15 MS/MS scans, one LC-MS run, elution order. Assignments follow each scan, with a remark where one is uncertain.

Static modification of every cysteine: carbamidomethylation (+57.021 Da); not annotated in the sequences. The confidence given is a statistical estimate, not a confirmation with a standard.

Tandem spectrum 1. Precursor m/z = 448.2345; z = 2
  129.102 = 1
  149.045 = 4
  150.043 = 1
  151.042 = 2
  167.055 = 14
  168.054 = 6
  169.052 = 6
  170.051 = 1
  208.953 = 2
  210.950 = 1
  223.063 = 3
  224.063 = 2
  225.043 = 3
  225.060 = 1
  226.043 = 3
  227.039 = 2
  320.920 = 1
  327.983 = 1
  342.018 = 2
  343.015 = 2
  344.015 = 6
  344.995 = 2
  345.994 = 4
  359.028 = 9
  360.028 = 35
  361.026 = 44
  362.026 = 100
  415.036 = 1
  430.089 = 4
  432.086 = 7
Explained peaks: 129.102 -> y1-H2O
Assignment: RAEQYTK
ID confidence: 60%
Alternative assignments: n/a
Neutral mass: 894.454 Da

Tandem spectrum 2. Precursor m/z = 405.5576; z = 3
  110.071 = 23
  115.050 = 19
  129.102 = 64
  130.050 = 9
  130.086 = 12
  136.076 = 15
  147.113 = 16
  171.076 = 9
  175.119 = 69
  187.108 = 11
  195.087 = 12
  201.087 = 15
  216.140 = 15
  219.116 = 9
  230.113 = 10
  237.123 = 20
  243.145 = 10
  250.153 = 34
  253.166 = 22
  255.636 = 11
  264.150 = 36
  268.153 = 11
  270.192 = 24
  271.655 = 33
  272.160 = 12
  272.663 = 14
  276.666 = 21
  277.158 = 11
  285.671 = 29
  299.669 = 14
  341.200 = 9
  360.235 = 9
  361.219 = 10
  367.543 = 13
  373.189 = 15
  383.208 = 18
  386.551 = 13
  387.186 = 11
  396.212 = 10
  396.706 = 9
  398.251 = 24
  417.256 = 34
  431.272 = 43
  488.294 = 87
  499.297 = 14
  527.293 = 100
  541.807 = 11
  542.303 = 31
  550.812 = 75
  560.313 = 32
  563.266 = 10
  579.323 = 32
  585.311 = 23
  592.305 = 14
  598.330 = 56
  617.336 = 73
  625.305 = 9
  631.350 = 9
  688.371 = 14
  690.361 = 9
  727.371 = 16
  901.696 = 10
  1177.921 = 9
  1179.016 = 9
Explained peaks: 175.119 -> y1 +R; 417.256 -> y2 +K[+114.0429]; 488.294 -> y3 +A; 617.336 -> y4 +E; 688.371 -> y5 +A; 270.192 -> b2 +LR; 398.251 -> b3 +Q; 527.293 -> b4 +E; 264.150 -> b4++; 598.330 -> b5 +A; 299.669 -> b5++; 727.371 -> b6 +E; 253.166 -> b2-NH3; 255.636 -> b4-NH3++; 499.297 -> a4
Assignment: LRQEAEAK[+114.0429]R
ID confidence: 99%
Alternative assignments: n/a
Elemental formula: C49H87N19O17; Theoretical neutral mass: 1213.6527 Da; Matched intensity: 40%; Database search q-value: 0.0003; Source protein: Vacuolar transporter chaperone complex subunit 4 (A0A0F7SEC0); Species: Phaffia rhodozyma; Neutral mass: 1213.651 Da

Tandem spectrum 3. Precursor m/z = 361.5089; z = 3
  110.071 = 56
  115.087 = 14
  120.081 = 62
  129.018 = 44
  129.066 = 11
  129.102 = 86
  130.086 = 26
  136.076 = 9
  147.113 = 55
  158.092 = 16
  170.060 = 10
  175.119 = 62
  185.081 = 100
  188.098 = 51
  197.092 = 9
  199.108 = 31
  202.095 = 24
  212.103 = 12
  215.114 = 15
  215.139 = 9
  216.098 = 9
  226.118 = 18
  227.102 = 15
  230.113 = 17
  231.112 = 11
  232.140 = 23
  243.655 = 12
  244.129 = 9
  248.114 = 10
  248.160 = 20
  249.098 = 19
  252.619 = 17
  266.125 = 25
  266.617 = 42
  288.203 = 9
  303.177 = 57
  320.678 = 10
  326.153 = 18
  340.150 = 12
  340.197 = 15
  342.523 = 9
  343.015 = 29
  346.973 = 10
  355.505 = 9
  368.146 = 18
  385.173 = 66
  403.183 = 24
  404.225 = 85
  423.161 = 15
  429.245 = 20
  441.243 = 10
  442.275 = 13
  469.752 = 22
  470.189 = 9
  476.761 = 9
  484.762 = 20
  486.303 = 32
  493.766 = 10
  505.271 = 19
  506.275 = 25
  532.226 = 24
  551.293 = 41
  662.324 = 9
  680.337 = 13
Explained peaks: 175.119 -> y1 +R; 232.140 -> y2 +G; 303.177 -> y3 +A; 404.225 -> y4 +T; 551.293 -> y5 +F; 680.337 -> y6 +E; 266.125 -> b2 +HQ; 403.183 -> b3 +H; 202.095 -> b3++; 532.226 -> b4 +E; 266.617 -> b4++; 340.150 -> b5++ +F; 158.092 -> y1-NH3; 215.114 -> y2-NH3; 662.324 -> y6-H2O; 248.114 -> b2-H2O; 249.098 -> b2-NH3; 385.173 -> b3-H2O; 355.505 -> parent-H2O+++; 129.066 -> internal-AG; 212.103 -> internal-TAG-H2O; 230.113 -> internal-TAG; 110.071 -> imm H; 120.081 -> imm F
Assignment: HQHEFTAGR
ID confidence: 99%
Alternative assignments: n/a
Elemental formula: C46H67N17O14; Theoretical neutral mass: 1081.5053 Da; Matched intensity: 46%; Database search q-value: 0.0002; Source protein: Ubiquitin-protein ligase molybdopterin-converting factor (A0A0F7SIN1); Species: Phaffia rhodozyma; Neutral mass: 1081.505 Da

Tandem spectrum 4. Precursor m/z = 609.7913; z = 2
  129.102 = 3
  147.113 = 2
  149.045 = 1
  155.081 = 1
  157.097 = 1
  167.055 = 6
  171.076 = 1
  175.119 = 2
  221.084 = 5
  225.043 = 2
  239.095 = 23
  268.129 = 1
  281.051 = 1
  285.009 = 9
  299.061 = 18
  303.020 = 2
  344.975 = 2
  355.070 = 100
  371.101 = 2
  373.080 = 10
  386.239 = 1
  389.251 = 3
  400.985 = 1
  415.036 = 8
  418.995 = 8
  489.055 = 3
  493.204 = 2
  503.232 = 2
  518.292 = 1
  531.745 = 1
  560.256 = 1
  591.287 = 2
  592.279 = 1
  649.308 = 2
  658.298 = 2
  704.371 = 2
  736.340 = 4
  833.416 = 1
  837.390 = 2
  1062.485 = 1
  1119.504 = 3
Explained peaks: 147.113 -> y1 +K; 389.251 -> y2 +K[+114.0429]; 518.292 -> y3 +E; 704.371 -> y4 +W; 833.416 -> y5 +E; 503.232 -> y7++ +GD; 1062.485 -> y8 +G; 531.745 -> y8++; 1119.504 -> y9 +G; 560.256 -> y9++; 157.097 -> b2 +VG; 129.102 -> a2
Assignment: VGGGDEWEK[+114.0429]K
ID confidence: 90%
Alternative assignments: n/a
Elemental formula: C52H79N15O19; Theoretical neutral mass: 1217.5677 Da; Matched intensity: 9%; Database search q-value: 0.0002; Source protein: Mov34-domain-containing protein (A0A0F7SNV5); Species: Phaffia rhodozyma; Neutral mass: 1217.568 Da

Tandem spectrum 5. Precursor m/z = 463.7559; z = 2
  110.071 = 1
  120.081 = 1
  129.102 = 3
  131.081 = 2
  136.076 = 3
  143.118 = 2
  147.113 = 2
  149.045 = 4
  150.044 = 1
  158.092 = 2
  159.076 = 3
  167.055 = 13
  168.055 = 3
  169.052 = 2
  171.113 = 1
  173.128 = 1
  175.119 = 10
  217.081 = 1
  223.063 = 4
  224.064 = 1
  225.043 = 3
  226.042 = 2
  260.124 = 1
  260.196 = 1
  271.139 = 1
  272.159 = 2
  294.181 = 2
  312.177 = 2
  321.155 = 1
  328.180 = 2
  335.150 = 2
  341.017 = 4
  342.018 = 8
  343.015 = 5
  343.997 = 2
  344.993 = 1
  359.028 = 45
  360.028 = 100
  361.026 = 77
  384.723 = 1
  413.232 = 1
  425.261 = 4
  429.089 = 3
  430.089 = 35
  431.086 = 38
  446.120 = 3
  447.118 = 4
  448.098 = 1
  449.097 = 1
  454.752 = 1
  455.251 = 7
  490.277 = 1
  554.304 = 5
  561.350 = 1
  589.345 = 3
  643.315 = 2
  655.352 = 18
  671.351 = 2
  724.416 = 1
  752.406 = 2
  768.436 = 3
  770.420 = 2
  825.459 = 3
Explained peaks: 175.119 -> y1 +R; 312.177 -> y2 +H; 425.261 -> y3 +I; 554.304 -> y4 +E; 655.352 -> y5 +T; 328.180 -> y5++; 768.436 -> y6 +I; 384.723 -> y6++; 825.459 -> y7 +G; 413.232 -> y7++; 159.076 -> b2 +TG; 272.159 -> b3 +I; 158.092 -> y1-NH3; 131.081 -> a2; 454.752 -> parent-H2O++; 110.071 -> imm H
Assignment: TGITEIHR
ID confidence: 90%
Alternative assignments: n/a
Elemental formula: C39H67N13O13; Theoretical neutral mass: 925.4981 Da; Matched intensity: 13%; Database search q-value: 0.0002; Source protein: Isoleucine--tRNA ligase, cytoplasmic (A0A0F7SKY3); Species: Phaffia rhodozyma; Neutral mass: 925.497 Da

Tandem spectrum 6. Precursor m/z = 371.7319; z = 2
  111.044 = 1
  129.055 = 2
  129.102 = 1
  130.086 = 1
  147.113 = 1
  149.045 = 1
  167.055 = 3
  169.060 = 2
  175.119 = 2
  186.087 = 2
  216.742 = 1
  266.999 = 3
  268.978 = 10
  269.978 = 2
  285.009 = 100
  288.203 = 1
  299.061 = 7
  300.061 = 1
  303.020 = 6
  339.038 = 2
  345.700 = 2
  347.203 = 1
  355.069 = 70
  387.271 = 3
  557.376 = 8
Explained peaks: 175.119 -> y1 +R; 288.203 -> y2 +L; 387.271 -> y3 +V; 557.376 -> y5 +GI; 186.087 -> b2 +GQ; 169.060 -> b2-NH3
Assignment: GQGIVLR
ID confidence: 65%
Alternative assignments: QGLGLVR [25%]
Different peptides fit this precursor.
Neutral mass: 741.449 Da

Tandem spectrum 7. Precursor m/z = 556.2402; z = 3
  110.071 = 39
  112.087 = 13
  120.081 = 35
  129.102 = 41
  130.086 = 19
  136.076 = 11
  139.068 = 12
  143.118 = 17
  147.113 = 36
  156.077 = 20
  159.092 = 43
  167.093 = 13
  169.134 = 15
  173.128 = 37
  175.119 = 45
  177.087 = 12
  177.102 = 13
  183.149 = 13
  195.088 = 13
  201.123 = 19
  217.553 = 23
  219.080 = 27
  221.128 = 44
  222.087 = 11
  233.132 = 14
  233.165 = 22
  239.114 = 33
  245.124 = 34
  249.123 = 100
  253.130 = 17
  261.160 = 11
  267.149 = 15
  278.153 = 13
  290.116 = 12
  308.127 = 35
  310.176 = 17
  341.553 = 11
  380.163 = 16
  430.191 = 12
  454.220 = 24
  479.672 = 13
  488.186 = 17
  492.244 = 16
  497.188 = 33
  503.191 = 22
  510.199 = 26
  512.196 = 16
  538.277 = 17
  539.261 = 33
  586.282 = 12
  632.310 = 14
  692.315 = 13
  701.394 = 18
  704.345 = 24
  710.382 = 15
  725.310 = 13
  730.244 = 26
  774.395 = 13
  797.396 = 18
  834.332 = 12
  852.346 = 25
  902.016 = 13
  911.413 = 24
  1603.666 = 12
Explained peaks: 147.113 -> y1 +K; 310.176 -> y2 +Y; 725.310 -> y5 +M[+15.9949]HM; 239.114 -> b2 +TH; 730.244 -> b6; 129.102 -> y1-H2O; 130.086 -> y1-NH3; 774.395 -> y6-CH4SO; 110.071 -> imm H; 136.076 -> imm Y
Assignment: THSDCEVIM[+15.9949]HMYK
ID confidence: 65%
Alternative assignments: THSDCEVIMHM[+15.9949]YK [25%]
Positional isomers that this scan does not fully resolve.
Source protein: asparagine synthase (glutamine-hydrolyzing) (A0A0F7SJB0); Species: Phaffia rhodozyma; Neutral mass: 1665.699 Da

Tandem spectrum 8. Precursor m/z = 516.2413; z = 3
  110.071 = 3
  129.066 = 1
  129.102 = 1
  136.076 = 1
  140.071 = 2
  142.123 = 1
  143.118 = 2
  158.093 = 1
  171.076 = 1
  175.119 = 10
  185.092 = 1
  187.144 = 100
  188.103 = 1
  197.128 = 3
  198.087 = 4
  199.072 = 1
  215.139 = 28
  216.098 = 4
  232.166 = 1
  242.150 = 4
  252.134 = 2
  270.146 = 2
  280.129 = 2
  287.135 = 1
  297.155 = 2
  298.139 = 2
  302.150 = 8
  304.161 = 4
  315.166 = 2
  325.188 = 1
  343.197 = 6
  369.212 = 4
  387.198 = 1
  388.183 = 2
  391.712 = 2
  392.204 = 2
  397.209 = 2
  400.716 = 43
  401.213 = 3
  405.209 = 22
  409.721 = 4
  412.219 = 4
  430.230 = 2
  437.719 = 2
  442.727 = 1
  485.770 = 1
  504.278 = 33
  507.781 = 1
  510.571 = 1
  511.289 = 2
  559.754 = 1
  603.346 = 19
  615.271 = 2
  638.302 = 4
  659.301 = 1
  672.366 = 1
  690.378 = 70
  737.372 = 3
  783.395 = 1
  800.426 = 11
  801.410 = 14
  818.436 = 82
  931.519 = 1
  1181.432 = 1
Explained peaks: 175.119 -> y1 +R; 638.302 -> y4 +NYW; 737.372 -> y5 +V; 437.719 -> y6++ +H; 559.754 -> y8++ +DE; 659.301 -> y10++ +AQ; 158.093 -> y1-NH3; 615.271 -> y9-NH3++; 110.071 -> imm H; 136.076 -> imm Y
Assignment: QTAQDEHVNYWR
ID confidence: 90%
Alternative assignments: n/a
Elemental formula: C67H95N21O22; Theoretical neutral mass: 1545.6961 Da; Matched intensity: 5%; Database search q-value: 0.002; Source protein: Uncharacterized protein (A0A0F7SKI4); Species: Phaffia rhodozyma; Neutral mass: 1545.702 Da
Probably co-isolated: TLQSVVTER/2 at m/z 516.79, with 215.139 -> b2; 304.161 -> y2; 343.197 -> b3; 405.209 -> y3; 430.230 -> b4; 504.278 -> y4; 603.346 -> y5; 690.378 -> y6; 818.436 -> y7; 931.519 -> y8

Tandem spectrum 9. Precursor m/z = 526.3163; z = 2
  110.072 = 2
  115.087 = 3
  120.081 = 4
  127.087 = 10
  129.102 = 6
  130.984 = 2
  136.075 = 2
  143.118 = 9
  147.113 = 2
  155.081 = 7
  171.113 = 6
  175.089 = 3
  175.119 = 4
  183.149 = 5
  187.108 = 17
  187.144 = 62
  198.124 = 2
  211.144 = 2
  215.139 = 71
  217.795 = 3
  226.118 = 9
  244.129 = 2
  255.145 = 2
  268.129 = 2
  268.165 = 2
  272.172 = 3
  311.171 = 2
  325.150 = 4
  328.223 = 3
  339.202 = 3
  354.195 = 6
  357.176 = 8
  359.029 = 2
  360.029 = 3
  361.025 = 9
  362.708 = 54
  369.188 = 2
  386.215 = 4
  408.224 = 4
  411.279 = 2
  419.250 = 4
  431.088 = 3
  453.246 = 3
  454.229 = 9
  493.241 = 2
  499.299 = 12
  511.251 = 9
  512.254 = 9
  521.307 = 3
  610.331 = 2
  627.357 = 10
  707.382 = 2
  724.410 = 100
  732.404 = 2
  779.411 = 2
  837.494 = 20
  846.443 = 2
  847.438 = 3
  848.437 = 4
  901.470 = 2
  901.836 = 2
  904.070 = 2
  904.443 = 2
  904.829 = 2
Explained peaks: 175.119 -> y1 +R; 272.172 -> y2 +P; 386.215 -> y3 +N; 499.299 -> y4 +I; 627.357 -> y5 +Q; 724.410 -> y6 +P; 362.708 -> y6++; 837.494 -> y7 +I; 419.250 -> y7++; 215.139 -> b2 +TI; 328.223 -> b3 +I; 255.145 -> y2-NH3; 369.188 -> y3-NH3; 610.331 -> y5-NH3; 707.382 -> y6-NH3; 354.195 -> y6-NH3++; 187.144 -> a2; 183.149 -> internal-IP-CO; 198.124 -> internal-PQ-CO; 211.144 -> internal-IP; 226.118 -> internal-PQ; 339.202 -> internal-IPQ; 453.246 -> internal-PQIN
Assignment: TIIPQINPR
ID confidence: 99%
Alternative assignments: n/a
Elemental formula: C47H82N14O13; Theoretical neutral mass: 1050.6186 Da; Matched intensity: 69%; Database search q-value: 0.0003; Source protein: Cleavage and polyadenylation specificity factor subunit 2 (A0A0F7STG9); Species: Phaffia rhodozyma; Neutral mass: 1050.618 Da

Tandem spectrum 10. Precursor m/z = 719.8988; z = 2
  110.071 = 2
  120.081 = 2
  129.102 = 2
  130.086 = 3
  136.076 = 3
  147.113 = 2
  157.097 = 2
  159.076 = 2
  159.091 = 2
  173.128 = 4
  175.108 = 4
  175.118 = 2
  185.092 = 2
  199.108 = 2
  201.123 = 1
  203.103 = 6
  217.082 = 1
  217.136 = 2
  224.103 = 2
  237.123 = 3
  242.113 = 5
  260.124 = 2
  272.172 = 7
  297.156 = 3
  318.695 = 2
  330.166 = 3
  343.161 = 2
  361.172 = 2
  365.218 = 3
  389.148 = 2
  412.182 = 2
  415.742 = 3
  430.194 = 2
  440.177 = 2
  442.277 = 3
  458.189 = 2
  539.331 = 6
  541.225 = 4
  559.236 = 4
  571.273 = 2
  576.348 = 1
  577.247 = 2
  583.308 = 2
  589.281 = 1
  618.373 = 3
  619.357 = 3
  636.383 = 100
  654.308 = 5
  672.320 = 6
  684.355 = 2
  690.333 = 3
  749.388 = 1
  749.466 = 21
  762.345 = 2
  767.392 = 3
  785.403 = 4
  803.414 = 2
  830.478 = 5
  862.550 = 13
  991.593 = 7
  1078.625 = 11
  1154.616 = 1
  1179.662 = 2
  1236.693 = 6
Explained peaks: 175.118 -> y1 +R; 272.172 -> y2 +P; 442.277 -> y4 +GI; 539.331 -> y5 +P; 636.383 -> y6 +P; 749.466 -> y7 +L; 862.550 -> y8 +L; 991.593 -> y9 +E; 1078.625 -> y10 +S; 1179.662 -> y11 +T; 1236.693 -> y12 +G; 203.103 -> b2 +TT; 260.124 -> b3 +G; 361.172 -> b4 +T; 577.247 -> b6 +SE; 690.333 -> b7 +L; 803.414 -> b8 +L; 619.357 -> y6-NH3; 185.092 -> b2-H2O; 242.113 -> b3-H2O; 343.161 -> b4-H2O; 430.194 -> b5-H2O; 559.236 -> b6-H2O; 672.320 -> b7-H2O; 785.403 -> b8-H2O; 175.108 -> a2; 159.076 -> internal-TG; 217.082 -> internal-SE; 330.166 -> internal-SEL; 365.218 -> internal-LPPG
Assignment: TTGTSELLPPGIPR
ID confidence: 99%
Alternative assignments: n/a
Elemental formula: C63H107N17O21; Theoretical neutral mass: 1437.7827 Da; Matched intensity: 74%; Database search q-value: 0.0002; Source protein: Alpha-1,4 glucan phosphorylase (A0A0F7ST63); Species: Phaffia rhodozyma; Neutral mass: 1437.783 Da

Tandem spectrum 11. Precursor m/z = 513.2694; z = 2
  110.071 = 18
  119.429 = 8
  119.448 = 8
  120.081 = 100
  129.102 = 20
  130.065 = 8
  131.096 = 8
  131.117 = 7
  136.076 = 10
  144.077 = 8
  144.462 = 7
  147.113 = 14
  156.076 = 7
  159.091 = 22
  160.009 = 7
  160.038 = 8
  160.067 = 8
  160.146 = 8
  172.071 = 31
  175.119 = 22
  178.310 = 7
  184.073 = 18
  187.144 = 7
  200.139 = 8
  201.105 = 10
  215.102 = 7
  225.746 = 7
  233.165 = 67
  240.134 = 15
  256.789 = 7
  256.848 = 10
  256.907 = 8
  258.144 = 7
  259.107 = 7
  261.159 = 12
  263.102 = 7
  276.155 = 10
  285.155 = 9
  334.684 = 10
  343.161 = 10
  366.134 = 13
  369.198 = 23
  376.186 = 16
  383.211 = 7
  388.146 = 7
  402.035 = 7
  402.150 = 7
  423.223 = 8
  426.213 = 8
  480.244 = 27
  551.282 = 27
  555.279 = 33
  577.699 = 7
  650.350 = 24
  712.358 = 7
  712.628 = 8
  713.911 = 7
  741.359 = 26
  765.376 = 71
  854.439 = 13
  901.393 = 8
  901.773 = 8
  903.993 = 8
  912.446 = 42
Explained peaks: 147.113 -> y1 +K; 276.155 -> y2 +E; 423.223 -> y3 +F; 480.244 -> y4 +G; 551.282 -> y5 +A; 650.350 -> y6 +V; 765.376 -> y7 +D; 912.446 -> y8 +F; 261.159 -> b2 +IF; 376.186 -> b3 +D; 129.102 -> y1-H2O; 258.144 -> y2-H2O; 233.165 -> a2; 215.102 -> internal-DV; 263.102 -> internal-FD; 343.161 -> internal-DVAG; 120.081 -> imm F
Assignment: IFDVAGFEK
ID confidence: 99%
Alternative assignments: n/a
Elemental formula: C49H72N10O14; Theoretical neutral mass: 1024.5229 Da; Matched intensity: 48%; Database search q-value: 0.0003; Source protein: Large ribosomal subunit protein eL22 (A0A0F7SIC1); Species: Phaffia rhodozyma; Neutral mass: 1024.524 Da

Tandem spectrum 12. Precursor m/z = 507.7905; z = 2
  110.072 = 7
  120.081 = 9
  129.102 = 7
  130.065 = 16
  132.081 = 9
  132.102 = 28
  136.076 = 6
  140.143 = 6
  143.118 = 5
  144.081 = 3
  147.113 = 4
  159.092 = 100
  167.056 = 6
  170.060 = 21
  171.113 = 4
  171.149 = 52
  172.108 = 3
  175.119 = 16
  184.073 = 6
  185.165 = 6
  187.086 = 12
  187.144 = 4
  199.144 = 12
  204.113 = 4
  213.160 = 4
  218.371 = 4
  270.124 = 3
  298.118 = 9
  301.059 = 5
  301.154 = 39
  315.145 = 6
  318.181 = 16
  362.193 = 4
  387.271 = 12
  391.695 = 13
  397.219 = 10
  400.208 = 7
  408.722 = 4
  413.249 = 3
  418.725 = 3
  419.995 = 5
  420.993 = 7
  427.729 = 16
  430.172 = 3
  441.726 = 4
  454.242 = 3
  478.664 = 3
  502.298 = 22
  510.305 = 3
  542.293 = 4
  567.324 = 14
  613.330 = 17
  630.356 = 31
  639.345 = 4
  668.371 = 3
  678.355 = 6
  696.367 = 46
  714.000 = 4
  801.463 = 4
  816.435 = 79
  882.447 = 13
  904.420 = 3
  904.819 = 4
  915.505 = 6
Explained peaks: 175.119 -> y1 +R; 387.271 -> y3 +IV; 502.298 -> y4 +D; 630.356 -> y5 +Q; 816.435 -> y6 +W; 408.722 -> y6++; 915.505 -> y7 +V; 199.144 -> b2 +VV; 613.330 -> y5-NH3; 400.208 -> y6-NH3++; 171.149 -> a2; 185.165 -> internal-IV-CO; 213.160 -> internal-IV; 315.145 -> internal-WQ; 430.172 -> internal-WQD; 159.092 -> imm W
Assignment: VVWQDIVR
ID confidence: 99%
Alternative assignments: n/a
Elemental formula: C47H75N13O12; Theoretical neutral mass: 1013.5658 Da; Matched intensity: 48%; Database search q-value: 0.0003; Source protein: 2,3-bisphosphoglycerate-independent phosphoglycerate mutase (A0A0F7SGI1); Species: Phaffia rhodozyma; Neutral mass: 1013.566 Da

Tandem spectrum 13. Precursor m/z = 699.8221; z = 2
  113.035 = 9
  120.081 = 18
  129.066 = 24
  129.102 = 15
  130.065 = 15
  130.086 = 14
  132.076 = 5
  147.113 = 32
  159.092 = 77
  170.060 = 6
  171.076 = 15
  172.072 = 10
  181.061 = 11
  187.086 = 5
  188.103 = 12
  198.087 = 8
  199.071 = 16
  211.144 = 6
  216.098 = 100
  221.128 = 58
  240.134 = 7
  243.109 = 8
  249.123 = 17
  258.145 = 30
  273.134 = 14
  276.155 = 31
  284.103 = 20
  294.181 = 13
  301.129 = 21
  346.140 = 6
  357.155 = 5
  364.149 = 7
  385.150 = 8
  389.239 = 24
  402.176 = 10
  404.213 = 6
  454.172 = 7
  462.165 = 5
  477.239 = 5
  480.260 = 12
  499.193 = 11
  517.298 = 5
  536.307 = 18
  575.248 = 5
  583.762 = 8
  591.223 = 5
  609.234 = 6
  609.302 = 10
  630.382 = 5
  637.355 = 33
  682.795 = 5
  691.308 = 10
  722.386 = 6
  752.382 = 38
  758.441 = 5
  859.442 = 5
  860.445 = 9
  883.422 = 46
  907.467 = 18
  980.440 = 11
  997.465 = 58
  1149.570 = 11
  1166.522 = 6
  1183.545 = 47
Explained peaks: 147.113 -> y1 +K; 276.155 -> y2 +E; 389.239 -> y3 +I; 536.307 -> y4 +F; 637.355 -> y5 +T; 752.382 -> y6 +D; 883.422 -> y7 +M; 997.465 -> y8 +N; 1183.545 -> y9 +W; 216.098 -> b2 +TN; 402.176 -> b3 +W; 129.102 -> y1-H2O; 130.086 -> y1-NH3; 258.145 -> y2-H2O; 980.440 -> y8-NH3; 1166.522 -> y9-NH3; 583.762 -> y9-NH3++; 198.087 -> b2-H2O; 199.071 -> b2-NH3; 385.150 -> b3-NH3; 499.193 -> b4-NH3; 188.103 -> a2; 691.308 -> parent-NH3++; 221.128 -> internal-TF-CO; 249.123 -> internal-TF; 273.134 -> internal-NW-CO; 301.129 -> internal-NW; 346.140 -> internal-DTF-H2O; 364.149 -> internal-DTF; 462.165 -> internal-NMDT; 120.081 -> imm F; 159.092 -> imm W
Assignment: TNWNMDTFIEK
ID confidence: 99%
Alternative assignments: n/a
Elemental formula: C62H91N15O20S; Theoretical neutral mass: 1397.6286 Da; Matched intensity: 74%; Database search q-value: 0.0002; Source protein: GMP synthase [glutamine-hydrolyzing] (A0A0F7SW37); Species: Phaffia rhodozyma; Neutral mass: 1397.630 Da

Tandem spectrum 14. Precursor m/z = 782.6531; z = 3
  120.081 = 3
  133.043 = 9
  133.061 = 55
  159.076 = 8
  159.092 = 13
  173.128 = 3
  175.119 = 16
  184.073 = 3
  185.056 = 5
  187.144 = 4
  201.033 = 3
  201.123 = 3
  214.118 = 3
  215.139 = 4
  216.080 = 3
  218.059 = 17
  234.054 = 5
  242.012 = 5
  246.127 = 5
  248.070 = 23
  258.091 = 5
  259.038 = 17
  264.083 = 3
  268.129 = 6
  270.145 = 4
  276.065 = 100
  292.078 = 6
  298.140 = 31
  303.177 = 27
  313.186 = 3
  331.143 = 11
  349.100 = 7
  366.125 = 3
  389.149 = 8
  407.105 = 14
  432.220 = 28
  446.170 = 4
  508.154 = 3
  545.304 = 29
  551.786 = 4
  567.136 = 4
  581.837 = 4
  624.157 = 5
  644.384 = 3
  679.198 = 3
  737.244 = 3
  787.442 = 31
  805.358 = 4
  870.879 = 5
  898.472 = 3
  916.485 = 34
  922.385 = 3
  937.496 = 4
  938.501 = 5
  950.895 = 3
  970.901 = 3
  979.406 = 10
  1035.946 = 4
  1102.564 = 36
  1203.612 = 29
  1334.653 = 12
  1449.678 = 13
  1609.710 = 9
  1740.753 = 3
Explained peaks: 175.119 -> y1 +R; 303.177 -> y2 +Q; 432.220 -> y3 +E; 545.304 -> y4 +L; 787.442 -> y5 +K[+114.0429]; 916.485 -> y6 +E; 1102.564 -> y7 +W; 551.786 -> y7++; 1203.612 -> y8 +T; 1334.653 -> y9 +M; 1449.678 -> y10 +D; 1609.710 -> y11 +C; 805.358 -> y11++; 1740.753 -> y12 +M; 870.879 -> y12++; 950.895 -> y13++ +C; 979.406 -> y14++ +G; 1035.946 -> y15++ +L; 276.065 -> b2 +DC; 389.149 -> b3 +L; 446.170 -> b4 +G; 737.244 -> b6 +CM; 898.472 -> y6-H2O; 970.901 -> y14-NH3++; 248.070 -> a2; 218.059 -> internal-GC; 264.083 -> internal-CM-CO; 292.078 -> internal-CM; 331.143 -> internal-CLG; 349.100 -> internal-GCM; 407.105 -> internal-MCD; 508.154 -> internal-CDMT; 567.136 -> internal-CMCD; 133.043 -> imm C(cam); 159.092 -> imm W
Assignment: DCLGCMCDMTWEK[+114.0429]LEQR
ID confidence: 99%
Alternative assignments: n/a
Elemental formula: C93H148N28O33S5; Theoretical neutral mass: 2344.9367 Da; Matched intensity: 72%; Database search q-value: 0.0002; Source protein: Uncharacterized protein (A0A0F7SML0); Species: Phaffia rhodozyma; Neutral mass: 2344.937 Da

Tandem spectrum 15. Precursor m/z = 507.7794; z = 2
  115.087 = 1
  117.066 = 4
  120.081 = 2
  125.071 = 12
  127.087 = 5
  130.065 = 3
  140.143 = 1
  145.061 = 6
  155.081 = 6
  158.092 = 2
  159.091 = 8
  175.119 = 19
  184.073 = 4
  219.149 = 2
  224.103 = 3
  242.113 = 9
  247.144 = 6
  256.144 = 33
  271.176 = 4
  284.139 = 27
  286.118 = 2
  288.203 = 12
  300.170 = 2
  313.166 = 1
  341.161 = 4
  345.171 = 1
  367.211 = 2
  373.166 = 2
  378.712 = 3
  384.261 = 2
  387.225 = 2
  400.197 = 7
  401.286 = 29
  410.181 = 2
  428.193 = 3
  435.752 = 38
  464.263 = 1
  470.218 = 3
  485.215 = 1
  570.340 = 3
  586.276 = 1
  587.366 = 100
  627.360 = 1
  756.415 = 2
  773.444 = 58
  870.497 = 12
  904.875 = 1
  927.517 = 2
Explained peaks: 175.119 -> y1 +R; 288.203 -> y2 +L; 401.286 -> y3 +L; 587.366 -> y4 +W; 773.444 -> y5 +W; 387.225 -> y5++; 870.497 -> y6 +P; 435.752 -> y6++; 927.517 -> y7 +G; 464.263 -> y7++; 145.061 -> b2 +SG; 242.113 -> b3 +P; 428.193 -> b4 +W; 158.092 -> y1-NH3; 271.176 -> y2-NH3; 384.261 -> y3-NH3; 570.340 -> y4-NH3; 756.415 -> y5-NH3; 378.712 -> y5-NH3++; 224.103 -> b3-H2O; 410.181 -> b4-H2O; 117.066 -> a2; 400.197 -> a4; 127.087 -> internal-GP-CO; 155.081 -> internal-GP; 256.144 -> internal-PW-CO; 284.139 -> internal-PW; 300.170 -> internal-WL; 341.161 -> internal-GPW; 345.171 -> internal-WW-CO; 373.166 -> internal-WW; 470.218 -> internal-PWW; 159.091 -> imm W
Assignment: SGPWWLLR
ID confidence: 99%
Alternative assignments: n/a
Elemental formula: C50H71N13O10; Theoretical neutral mass: 1013.5447 Da; Matched intensity: 91%; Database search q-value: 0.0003; Source protein: Uncharacterized conserved protein, contains TPR repeats (A0A0F7SP13); Species: Phaffia rhodozyma; Neutral mass: 1013.544 Da

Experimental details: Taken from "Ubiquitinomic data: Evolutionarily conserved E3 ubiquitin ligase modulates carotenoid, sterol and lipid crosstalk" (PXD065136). The sample comes from Phaffia rhodozyma. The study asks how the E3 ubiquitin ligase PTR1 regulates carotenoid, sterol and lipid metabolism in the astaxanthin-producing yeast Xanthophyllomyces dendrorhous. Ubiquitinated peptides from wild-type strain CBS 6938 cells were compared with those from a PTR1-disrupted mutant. Experimental condition: strain: CBS 6938; material: cells; time: 12 h culture; extract: K-ε-GG ubiquitin remnant peptide enrichment. Digestion enzyme: trypsin. Fragmentation was carried out by HCD, with Q Exactive HF-X as the instrument.